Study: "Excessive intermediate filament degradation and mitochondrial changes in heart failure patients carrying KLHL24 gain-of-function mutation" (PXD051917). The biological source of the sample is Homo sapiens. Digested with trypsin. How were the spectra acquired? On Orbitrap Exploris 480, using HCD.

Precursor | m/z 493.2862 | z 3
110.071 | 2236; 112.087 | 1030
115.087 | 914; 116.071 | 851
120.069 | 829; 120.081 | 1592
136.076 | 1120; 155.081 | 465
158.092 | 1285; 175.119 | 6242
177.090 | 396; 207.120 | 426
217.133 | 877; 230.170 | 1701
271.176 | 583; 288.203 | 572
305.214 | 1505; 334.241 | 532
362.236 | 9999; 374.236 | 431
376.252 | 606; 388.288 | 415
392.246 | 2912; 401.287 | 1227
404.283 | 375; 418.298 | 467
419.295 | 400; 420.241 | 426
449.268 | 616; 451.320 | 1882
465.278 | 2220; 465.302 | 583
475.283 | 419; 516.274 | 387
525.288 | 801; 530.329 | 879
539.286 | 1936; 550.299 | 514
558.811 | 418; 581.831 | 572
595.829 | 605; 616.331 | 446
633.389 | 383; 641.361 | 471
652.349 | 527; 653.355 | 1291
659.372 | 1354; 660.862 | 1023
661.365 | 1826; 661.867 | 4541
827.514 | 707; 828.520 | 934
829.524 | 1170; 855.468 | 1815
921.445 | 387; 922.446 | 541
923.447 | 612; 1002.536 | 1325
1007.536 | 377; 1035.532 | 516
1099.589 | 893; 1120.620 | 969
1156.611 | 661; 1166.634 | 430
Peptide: (+304.21)-GPFGREELLR (99%)
PTMs: a TMTpro tag on the N-terminus
Chemical formula: C60[13C]7H109N17[15N]2O18
Precursor error: -0.4 ppm
Cleavages seen: 6 of 9
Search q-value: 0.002
From protein: Rho guanine nucleotide exchange factor 2 (ARHGEF2, Q92974)
Species: Homo sapiens
Marked peaks:
112.087  Imm-R-NH3
120.081  Imm-F
158.092  y1-NH3
175.119  y1
271.176  y2-NH3
288.203  y2
305.214  tag ion
334.241  a1
362.236  b1
401.287  y3
530.329  y4
539.286  b7 2+
550.299  y9-NH3 2+
558.811  y9 2+
595.829  b8 2+
641.361  y5-H2O
659.372  y5
855.468  y7-NH3
1002.536  y8-NH3
1099.589  y9-NH3